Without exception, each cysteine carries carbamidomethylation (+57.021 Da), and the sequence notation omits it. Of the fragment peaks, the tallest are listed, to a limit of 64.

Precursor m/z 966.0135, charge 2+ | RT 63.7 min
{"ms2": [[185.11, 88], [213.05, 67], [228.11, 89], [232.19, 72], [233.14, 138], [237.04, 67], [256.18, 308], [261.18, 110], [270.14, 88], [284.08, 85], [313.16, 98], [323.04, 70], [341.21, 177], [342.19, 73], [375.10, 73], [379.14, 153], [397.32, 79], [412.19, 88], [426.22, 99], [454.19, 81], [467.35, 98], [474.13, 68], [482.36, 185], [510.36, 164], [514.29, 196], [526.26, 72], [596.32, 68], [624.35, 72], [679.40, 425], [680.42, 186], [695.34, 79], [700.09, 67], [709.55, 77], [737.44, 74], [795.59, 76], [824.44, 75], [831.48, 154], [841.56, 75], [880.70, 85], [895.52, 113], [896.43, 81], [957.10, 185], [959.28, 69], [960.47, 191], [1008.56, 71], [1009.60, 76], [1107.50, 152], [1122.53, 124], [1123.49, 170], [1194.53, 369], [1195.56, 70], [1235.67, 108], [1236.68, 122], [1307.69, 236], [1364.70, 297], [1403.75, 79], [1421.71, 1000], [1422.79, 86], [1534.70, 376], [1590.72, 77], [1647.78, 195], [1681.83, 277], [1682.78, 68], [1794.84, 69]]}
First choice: K(+8.01)LFIGGLSFETTDESLR(+10.01)
Assignment confidence: 99%
Next best: n/a
PTMs: a heavy SILAC label on K1 and a heavy SILAC label on R17 | Error: -2.2 ppm | Matched intensity: 56% | Bond coverage: 12 of 16 | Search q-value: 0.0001 | Order taken from the database: T11-D13, E14-L16
What each peak is: [(185.11, "y1 +R(+10.01)"), (514.29, "y4 +ESL"), (831.48, "y7 +TTD"), (960.47, "y8 +E"), (1107.50, "y9 +F"), (1194.53, "y10 +S"), (1307.69, "y11 +L"), (1364.70, "y12 +G"), (1421.71, "y13 +G"), (1534.70, "y14 +I"), (1681.83, "y15 +F"), (841.56, "y15^2"), (1794.84, "y16 +L"), (397.32, "b3 +K(+8.01)LF"), (510.36, "b4 +I"), (624.35, "b6 +GG"), (737.44, "b7 +L"), (824.44, "b8 +S"), (1403.75, "y13-18"), (232.19, "b2-18"), (233.14, "b2-17"), (379.14, "b3-18"), (482.36, "a4"), (596.32, "a6"), (957.10, "precursor-18^2"), (1195.56, "y10 iso1"), (1422.79, "y13 iso1"), (1682.78, "y15 iso1")]

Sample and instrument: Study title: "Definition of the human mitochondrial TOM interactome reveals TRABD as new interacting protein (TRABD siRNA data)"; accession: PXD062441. Taxon: Homo sapiens. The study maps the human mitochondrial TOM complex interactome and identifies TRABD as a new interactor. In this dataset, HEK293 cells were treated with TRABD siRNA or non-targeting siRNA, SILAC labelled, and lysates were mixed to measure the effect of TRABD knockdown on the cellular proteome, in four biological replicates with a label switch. Experimental condition: strain: HEK293 Flp-In T-REx; material: whole cell lysate; medium: SILAC DMEM high glucose with 10% dialyzed FBS; time: 72 h after siRNA transfection; silac mix: TRABD siRNA versus non-targeting siRNA. Digestion was done with trypsin. The instrument was Orbitrap Ascend, and the fragmentation method was HCD. Fragments were measured at unit resolution, so match them within 0.5 m/z.